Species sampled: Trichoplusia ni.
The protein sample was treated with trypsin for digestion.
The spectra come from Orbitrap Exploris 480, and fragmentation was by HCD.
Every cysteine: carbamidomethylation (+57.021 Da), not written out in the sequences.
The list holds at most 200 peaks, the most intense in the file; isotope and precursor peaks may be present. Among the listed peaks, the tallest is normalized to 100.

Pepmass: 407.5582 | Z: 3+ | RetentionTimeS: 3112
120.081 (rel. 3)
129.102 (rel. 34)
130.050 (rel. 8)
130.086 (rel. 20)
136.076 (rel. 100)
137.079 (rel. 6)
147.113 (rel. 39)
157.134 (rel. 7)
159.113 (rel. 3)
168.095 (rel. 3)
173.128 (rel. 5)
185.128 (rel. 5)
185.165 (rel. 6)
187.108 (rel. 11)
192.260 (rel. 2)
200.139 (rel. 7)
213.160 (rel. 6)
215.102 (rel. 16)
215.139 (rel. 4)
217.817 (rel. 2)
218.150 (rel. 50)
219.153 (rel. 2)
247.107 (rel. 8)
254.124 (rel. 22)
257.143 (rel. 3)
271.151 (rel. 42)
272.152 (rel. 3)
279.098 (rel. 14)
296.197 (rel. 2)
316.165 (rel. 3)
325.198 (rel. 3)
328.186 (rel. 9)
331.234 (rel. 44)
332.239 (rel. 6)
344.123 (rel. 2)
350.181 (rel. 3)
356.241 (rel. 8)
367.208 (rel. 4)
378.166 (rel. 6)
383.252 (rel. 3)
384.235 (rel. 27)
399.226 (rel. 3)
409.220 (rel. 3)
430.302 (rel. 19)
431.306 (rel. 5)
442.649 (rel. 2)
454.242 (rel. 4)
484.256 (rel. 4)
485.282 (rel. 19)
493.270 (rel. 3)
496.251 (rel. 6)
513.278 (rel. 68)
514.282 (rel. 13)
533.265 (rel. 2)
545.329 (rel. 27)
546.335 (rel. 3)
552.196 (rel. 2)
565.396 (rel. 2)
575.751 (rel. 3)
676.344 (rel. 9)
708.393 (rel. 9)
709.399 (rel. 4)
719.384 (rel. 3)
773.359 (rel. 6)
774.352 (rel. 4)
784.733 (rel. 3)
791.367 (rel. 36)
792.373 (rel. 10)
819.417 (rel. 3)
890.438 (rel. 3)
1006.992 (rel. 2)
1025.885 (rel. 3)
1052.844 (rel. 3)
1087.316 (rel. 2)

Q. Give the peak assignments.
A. 129.102 [y1-H2O], 130.086 [y1-NH3], 136.076 [Y immonium], 137.079 [Y immonium 13C], 147.113 [y1], 157.134 [internal-LA-CO], 185.128 [internal-LA], 185.165 [internal-VL-CO], 187.108 [internal-DV-CO], 200.139 [y2-H2O], 213.160 [internal-VL], 215.102 [internal-DV], 218.150 [y2], 219.153 [y2 13C], 254.124 [b2-NH3], 257.143 [b4^2], 271.151 [b2], 272.152 [b2 13C], 279.098 [internal-YD], 328.186 [internal-DVL], 331.234 [y3], 332.239 [y3 13C], 356.241 [a3], 367.208 [b3-NH3], 378.166 [internal-YDV], 384.235 [b3], 399.226 [internal-DVLA], 430.302 [y4], 431.306 [y4 13C], 485.282 [a4], 496.251 [b4-NH3], 513.278 [b4], 514.282 [b4 13C], 545.329 [y5], 546.335 [y5 13C], 676.344 [b5], 708.393 [y6], 709.399 [y6 13C], 773.359 [b6-H2O], 791.367 [b6], 792.373 [b6 13C], 819.417 [y7-H2O], 890.438 [b7]

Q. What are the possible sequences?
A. NRIEYDVLAK - high

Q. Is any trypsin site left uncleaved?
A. No cut occurred after R2, so the count is 1.